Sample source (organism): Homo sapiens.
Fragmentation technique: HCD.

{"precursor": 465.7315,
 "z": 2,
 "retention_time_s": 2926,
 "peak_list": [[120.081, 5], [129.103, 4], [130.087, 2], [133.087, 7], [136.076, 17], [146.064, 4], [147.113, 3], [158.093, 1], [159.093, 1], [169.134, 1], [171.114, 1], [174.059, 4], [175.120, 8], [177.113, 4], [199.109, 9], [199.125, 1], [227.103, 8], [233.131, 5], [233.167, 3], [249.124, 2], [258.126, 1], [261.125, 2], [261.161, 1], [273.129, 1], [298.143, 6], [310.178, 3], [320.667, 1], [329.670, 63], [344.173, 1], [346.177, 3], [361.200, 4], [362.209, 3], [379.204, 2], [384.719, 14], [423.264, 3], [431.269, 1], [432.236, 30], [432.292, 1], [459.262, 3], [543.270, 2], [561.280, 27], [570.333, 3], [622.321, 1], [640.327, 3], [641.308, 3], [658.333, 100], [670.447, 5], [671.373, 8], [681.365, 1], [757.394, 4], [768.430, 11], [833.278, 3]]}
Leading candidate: (+42.01)-MVPEAWR - 0.99
Elemental formula: C42H63N11O11S; Theoretical neutral mass: 929.4429 Da; Precursor error: +5.9 ppm; Share of listed intensity explained: 70%; Bond coverage: 6 of 6; Precursor neutral mass: 929.448 Da
Assigned peaks: 658.333 is y5, 329.670 is y5++, 432.236 is y3, 561.280 is y4, 199.109 is PE-CO internal, 227.103 is PE internal, 175.120 is y1, 298.143 is PEA internal, 174.059 is b1, 757.394 is y6, 361.200 is y2, 146.064 is a1, 641.308 is y5-NH3, 640.327 is y5-H2O, 543.270 is y4-H2O, 379.204 is y6++, 344.173 is y2-NH3, 159.093 is Imm-W, 273.129 is b2, 320.667 is y5-H2O++, 158.093 is y1-NH3, 258.126 is AW internal